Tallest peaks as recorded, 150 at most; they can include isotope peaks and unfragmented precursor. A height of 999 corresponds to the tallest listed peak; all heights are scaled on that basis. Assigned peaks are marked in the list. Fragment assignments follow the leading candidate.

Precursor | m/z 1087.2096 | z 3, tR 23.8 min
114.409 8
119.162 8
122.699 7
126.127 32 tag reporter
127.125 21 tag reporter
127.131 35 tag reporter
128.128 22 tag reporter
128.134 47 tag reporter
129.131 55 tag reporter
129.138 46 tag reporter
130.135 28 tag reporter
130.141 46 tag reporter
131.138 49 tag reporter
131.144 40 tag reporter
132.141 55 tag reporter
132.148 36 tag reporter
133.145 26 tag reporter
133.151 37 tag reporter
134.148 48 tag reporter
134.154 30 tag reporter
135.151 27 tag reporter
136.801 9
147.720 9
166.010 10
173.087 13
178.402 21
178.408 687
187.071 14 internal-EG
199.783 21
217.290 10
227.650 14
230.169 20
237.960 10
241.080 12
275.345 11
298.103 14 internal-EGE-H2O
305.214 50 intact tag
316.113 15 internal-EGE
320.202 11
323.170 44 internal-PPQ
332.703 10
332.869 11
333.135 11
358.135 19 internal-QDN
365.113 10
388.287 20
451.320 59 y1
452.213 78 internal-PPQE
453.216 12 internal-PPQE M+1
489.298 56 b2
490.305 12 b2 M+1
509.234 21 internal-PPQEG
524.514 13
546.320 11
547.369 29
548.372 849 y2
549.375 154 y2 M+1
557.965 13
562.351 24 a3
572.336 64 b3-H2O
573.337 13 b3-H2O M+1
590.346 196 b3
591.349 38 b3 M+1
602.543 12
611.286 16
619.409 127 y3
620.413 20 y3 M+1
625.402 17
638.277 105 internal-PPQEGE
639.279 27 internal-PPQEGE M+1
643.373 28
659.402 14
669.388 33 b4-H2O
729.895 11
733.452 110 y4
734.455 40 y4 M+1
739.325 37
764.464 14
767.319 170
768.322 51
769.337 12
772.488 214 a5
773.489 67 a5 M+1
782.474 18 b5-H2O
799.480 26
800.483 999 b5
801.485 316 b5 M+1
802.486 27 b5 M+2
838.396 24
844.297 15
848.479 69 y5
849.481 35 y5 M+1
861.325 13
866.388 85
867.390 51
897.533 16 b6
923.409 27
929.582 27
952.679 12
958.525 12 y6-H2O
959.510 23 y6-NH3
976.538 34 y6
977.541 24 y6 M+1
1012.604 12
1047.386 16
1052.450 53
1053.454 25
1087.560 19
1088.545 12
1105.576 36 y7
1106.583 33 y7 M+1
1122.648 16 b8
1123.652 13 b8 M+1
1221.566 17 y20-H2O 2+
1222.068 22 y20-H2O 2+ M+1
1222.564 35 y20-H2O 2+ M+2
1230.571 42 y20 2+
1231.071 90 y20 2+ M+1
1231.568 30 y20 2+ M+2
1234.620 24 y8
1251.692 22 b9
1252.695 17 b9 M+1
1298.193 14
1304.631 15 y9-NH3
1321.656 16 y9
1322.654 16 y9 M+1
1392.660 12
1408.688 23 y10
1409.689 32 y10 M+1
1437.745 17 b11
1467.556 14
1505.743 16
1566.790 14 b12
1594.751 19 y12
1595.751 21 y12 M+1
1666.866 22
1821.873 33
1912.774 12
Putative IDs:
#1 [+304.2071]-PSTPIPPQEGEEVGESSEEQDNAPK[+304.2071] (prob. 99%)
Modified residues: a TMTpro tag on the N-terminus and a TMTpro tag on K25; Intensity explained: 73%; Backbone bonds with an ion: 19 of 24; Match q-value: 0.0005; Species: Homo sapiens; Observed mass: 3258.607 Da; Order taken from the database: P1-S2, P4-I5, P7-Q8, G10-E11, G14-E15

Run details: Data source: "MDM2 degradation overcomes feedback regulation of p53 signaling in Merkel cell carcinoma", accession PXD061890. Species: Homo sapiens. The protein sample was treated with trypsin for digestion. Note that the data were acquired on Orbitrap Fusion Lumos with HCD fragmentation.